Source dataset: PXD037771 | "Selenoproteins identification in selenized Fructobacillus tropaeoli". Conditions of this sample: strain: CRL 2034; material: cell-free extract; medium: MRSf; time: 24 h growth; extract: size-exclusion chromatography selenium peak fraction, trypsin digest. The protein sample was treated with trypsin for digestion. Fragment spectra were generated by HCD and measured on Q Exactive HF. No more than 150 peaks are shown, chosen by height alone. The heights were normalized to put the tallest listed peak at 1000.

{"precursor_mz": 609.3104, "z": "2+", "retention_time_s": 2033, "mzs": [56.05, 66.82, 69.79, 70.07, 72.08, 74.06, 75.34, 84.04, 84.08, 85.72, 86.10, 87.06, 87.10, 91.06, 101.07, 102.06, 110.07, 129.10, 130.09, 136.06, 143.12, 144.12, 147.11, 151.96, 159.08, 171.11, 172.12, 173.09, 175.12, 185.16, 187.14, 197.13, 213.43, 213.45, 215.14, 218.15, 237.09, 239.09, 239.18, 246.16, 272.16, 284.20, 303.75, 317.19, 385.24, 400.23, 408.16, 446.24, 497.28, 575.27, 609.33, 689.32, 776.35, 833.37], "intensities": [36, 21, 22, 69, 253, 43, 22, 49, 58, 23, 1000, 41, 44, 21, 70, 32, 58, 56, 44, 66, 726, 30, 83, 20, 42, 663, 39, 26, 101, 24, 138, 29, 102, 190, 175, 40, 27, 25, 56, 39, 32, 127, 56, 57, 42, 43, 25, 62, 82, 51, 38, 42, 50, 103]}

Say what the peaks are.
y1 at 175.12 | y2 at 246.16 | y3 at 317.19 | y4 at 446.24 | y5 at 575.27 | y6 at 689.32 | y7 at 776.35 | y8 at 833.37 | b2 at 171.11 | b3 at 284.20 | b4 at 385.24 | a2 at 143.12 | internal-TG at 159.08 | internal-LT-CO at 187.14 | internal-LT-H2O at 197.13 | internal-LT at 215.14 | internal-LTG at 272.16 | immonium V at 72.08 | immonium T at 74.06 | immonium E-H2O at 84.04 | immonium L/I at 86.10 | immonium N at 87.06 | immonium E at 102.06 | immonium L/I isotope at 87.10 | a2 isotope at 144.12 | b2 isotope at 172.12

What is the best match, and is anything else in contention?
AVLTGSNEEAAR
Posterior probability: 99%

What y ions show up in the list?
y1, y2, y3, y4, y5, y6, y7 and y8.

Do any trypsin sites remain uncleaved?
None.